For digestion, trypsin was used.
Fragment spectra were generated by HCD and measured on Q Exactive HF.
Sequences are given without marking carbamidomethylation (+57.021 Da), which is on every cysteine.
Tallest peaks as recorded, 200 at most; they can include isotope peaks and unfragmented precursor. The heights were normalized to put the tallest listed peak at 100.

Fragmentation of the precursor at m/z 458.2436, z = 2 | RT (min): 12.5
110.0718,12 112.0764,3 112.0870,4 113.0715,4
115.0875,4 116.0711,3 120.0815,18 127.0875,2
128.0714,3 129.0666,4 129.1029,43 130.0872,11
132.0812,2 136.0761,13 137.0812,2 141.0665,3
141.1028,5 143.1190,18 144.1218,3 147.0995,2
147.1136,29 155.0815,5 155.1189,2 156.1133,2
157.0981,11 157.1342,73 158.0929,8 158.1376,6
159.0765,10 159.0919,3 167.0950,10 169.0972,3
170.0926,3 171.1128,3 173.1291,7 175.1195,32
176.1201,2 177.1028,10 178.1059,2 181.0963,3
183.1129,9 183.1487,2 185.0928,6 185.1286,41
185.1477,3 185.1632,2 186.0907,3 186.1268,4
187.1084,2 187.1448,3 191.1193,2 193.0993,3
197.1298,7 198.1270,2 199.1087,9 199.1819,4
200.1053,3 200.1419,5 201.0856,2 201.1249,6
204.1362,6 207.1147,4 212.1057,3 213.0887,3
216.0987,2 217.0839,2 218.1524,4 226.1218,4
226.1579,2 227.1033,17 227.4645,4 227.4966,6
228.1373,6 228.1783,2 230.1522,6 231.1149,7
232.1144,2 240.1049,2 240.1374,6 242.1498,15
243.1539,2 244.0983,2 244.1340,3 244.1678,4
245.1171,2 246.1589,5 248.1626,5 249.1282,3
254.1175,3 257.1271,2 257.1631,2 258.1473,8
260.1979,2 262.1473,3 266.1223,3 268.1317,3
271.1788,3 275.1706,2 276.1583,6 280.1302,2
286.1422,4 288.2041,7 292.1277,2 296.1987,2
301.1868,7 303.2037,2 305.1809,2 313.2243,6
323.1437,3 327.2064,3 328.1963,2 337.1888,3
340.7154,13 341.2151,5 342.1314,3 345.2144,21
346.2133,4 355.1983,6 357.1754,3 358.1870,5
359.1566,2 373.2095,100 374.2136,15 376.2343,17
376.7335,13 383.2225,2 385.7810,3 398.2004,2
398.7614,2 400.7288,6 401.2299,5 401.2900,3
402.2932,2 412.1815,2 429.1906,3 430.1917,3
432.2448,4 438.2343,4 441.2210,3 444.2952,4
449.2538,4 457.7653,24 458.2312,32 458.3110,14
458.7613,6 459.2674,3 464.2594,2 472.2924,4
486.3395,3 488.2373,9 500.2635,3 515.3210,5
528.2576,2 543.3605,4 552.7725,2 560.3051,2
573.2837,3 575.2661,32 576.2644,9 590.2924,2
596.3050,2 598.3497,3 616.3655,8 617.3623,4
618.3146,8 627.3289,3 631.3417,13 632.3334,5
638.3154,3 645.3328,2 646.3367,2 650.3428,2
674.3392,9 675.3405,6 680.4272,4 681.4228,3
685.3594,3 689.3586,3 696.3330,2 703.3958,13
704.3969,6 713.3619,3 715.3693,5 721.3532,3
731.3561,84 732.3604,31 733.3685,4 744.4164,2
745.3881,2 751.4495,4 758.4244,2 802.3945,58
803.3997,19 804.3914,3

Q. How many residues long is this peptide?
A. Its length is 9 residues.

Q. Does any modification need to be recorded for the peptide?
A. No modifications to list.

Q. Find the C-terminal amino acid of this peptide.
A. Lysine, written K.

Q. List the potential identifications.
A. {"LAGVSDPEK": "firm, 99%"}

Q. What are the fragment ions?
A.
  129.07 int(AG)
  129.10 y(1)-H2O
  130.09 y(1)-NH3
  147.11 y(1)
  157.10 int(GV)
  157.13 a(2)
  158.14 a(2) isotope
  169.10 int(VS-H2O)
  185.09 int(DP-CO)
  185.13 b(2)
  187.11 int(VS)
  199.11 int(PE-CO)
  213.09 int(DP)
  227.10 int(PE)
  242.15 b(3)
  243.15 b(3) isotope
  258.15 y(2)-H2O
  276.16 y(2)
  342.13 int(DPE)
  355.20 y(3)-H2O
  357.18 y(7)-H2O++
  359.16 int(GVSD)
  373.21 y(3)
  374.21 y(3) isotope
  488.24 y(4)
  575.27 y(5)
  576.26 y(5) isotope
  674.34 y(6)
  675.34 y(6) isotope
  713.36 y(7)-H2O
  731.36 y(7)
  732.36 y(7) isotope
  733.37 y(7) 2nd isotope
  802.39 y(8)
  803.40 y(8) isotope